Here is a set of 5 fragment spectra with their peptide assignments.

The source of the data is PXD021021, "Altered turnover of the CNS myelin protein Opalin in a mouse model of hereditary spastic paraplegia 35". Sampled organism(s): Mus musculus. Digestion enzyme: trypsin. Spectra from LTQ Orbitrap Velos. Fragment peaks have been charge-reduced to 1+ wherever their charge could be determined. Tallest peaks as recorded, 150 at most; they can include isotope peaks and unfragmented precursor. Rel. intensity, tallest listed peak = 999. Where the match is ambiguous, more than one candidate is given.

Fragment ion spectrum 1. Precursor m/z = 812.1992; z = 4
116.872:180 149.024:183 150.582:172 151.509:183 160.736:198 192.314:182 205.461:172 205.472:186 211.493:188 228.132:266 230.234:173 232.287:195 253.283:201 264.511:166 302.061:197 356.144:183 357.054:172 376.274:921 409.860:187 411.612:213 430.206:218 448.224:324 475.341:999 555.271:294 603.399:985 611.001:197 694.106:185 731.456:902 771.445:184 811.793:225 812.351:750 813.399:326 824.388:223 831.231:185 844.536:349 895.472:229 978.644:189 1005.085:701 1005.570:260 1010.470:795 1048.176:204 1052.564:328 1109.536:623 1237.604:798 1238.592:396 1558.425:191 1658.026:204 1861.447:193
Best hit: AHVTLGC(pam)AADVQPVQTGLDLLDILQQVK(tmt) - very likely, 90%
Fragment assignments:
* 376.274 = y1
* 475.341 = y2
* 603.399 = y3
* 731.456 = y4
* 844.536 = y5
* 1005.085 = y16^2
* 448.224 = b9^2
* 1010.470 = b10
* 1109.536 = b11
* 555.271 = b11^2
* 1237.604 = b12
* 228.132 = int VQ

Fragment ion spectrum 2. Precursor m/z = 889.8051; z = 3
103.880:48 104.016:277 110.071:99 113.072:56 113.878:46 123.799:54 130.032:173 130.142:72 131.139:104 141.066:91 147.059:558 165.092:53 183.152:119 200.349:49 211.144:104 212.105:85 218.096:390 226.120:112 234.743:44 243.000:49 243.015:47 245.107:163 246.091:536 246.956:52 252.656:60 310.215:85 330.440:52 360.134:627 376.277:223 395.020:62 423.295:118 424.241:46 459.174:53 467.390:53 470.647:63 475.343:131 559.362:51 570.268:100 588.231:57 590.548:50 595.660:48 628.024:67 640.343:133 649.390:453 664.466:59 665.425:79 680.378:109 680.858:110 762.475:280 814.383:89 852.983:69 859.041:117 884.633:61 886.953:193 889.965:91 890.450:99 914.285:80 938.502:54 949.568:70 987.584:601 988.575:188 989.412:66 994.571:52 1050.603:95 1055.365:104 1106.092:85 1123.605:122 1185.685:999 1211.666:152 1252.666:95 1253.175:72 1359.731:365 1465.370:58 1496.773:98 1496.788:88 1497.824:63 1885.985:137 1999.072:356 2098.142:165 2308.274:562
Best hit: C(pam)ANPLVLLEFHC(pam)PTPQIC(pam)VK(tmt) - near certain, 99%
Fragment assignments:
* 376.277 = y1
* 475.343 = y2
* 649.390 = y3
* 762.475 = y4
* 987.584 = y6
* 1185.685 = y8
* 1359.731 = y9
* 1496.788 = y10
* 886.953 = y12^2
* 1885.985 = y13
* 1999.072 = y14
* 2098.142 = y15
* 2308.274 = y17
* 1211.666 = y18^2
* 246.091 = b2
* 360.134 = b3
* 570.268 = b5
* 147.059 = a1
* 218.096 = a2
* 211.144 = int PL
* 212.105 = int NP
* 226.120 = int PQ
* 310.215 = int PLV
* 423.295 = int PLVL
* 665.425 = int PLVLLE
* 110.071 = imm H
* 130.142 = reporter
* 131.139 = reporter

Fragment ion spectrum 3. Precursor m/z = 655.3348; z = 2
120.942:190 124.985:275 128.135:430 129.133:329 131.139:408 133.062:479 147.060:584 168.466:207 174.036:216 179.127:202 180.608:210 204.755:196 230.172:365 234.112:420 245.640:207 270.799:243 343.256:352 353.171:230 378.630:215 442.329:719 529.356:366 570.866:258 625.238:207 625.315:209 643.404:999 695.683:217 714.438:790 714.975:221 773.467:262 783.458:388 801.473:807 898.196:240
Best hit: (tmt)-IVSNASC(pam)TTN - near certain, 99%
Fragment assignments:
* 133.062 = y1
* 234.112 = y2
* 343.256 = b1
* 442.329 = b2
* 529.356 = b3
* 643.404 = b4
* 714.438 = b5
* 801.473 = b6
* 783.458 = b6-H2O
* 230.172 = cleaved tag
* 128.135 = reporter
* 129.133 = reporter
* 131.139 = reporter

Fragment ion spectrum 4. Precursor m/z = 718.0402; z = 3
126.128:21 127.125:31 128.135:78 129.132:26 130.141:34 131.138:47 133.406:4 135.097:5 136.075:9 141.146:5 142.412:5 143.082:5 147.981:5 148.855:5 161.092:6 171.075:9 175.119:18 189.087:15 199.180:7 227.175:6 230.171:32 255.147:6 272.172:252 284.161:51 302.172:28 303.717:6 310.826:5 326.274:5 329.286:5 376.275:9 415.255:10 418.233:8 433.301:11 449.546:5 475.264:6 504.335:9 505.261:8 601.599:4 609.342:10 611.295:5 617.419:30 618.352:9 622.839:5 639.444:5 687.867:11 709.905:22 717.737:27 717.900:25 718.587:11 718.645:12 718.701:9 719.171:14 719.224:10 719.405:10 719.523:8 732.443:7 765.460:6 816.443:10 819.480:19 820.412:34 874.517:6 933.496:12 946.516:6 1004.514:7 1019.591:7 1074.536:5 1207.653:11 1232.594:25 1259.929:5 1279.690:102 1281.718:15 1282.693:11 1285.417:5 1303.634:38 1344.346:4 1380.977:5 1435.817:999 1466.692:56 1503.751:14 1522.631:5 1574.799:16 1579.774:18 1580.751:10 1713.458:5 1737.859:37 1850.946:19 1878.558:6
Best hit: STILYAGNDK(tmt)WC(pam)LDPR - near certain, 99%
Fragment assignments:
* 175.119 = y1
* 272.172 = y2
* 609.342 = y7^2
* 1503.751 = y10
* 1574.799 = y11
* 1737.859 = y12
* 1850.946 = y13
* 189.087 = b2
* 302.172 = b3
* 415.255 = b4
* 820.412 = b8
* 255.147 = y2-NH3
* 171.075 = b2-H2O
* 284.161 = b3-H2O
* 161.092 = a2
* 136.075 = imm Y
* 230.171 = cleaved tag
* 126.128 = reporter
* 127.125 = reporter
* 128.135 = reporter
* 129.132 = reporter
* 130.141 = reporter
* 131.138 = reporter

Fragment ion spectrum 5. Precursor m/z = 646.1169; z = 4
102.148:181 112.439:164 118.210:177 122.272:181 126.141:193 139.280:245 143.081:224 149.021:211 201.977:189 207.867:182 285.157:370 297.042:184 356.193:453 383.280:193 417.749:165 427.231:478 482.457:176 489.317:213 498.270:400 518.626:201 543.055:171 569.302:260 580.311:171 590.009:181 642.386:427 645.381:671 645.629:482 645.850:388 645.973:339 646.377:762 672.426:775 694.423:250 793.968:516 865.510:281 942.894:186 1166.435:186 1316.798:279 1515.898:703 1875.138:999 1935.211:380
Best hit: AAAAAAAAAAAAAAAGAAGK(tmt)ETPAAGK(tmt) - very likely, 90%
Fragment assignments:
* 672.426 = y5
* 1316.798 = y9
* 694.423 = y10^2
* 1515.898 = y12
* 793.968 = y13^2
* 143.081 = b2
* 285.157 = b4
* 356.193 = b5
* 427.231 = b6
* 498.270 = b7
* 569.302 = b8
* 645.381 = int GK(tmt)ET